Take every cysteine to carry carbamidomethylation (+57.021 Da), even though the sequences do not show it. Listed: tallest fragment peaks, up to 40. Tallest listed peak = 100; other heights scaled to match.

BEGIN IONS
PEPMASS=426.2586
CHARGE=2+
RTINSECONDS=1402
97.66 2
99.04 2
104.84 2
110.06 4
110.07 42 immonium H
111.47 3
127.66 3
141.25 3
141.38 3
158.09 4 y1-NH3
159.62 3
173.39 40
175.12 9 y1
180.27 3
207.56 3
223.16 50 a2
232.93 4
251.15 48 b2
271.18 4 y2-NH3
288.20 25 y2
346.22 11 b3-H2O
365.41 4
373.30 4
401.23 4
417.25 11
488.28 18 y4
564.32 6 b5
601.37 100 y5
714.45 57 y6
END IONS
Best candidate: HLLAELR (prob. 99%)
Modified residues: none
Chemical formula: C38H66N12O10
Intensity explained: 79%
Cleavages seen: 5 of 6
Protein: 2-hydroxy-6-oxononadienedioate/2-hydroxy-6-oxononatrienedioate hydrolase (mhpC1, A0A0D8FV98)
Position in protein: 151-157

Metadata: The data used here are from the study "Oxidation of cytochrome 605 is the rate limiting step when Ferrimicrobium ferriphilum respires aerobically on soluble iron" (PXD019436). Source species: Ferrimicrobium acidiphilum DSM 19497. Sample details: run type: fraction series; strain: DSM 19497; material: cells; fraction: basic reverse phase fraction 09. Protein digestion was performed with trypsin. Data were collected with HCD fragmentation on Orbitrap Fusion.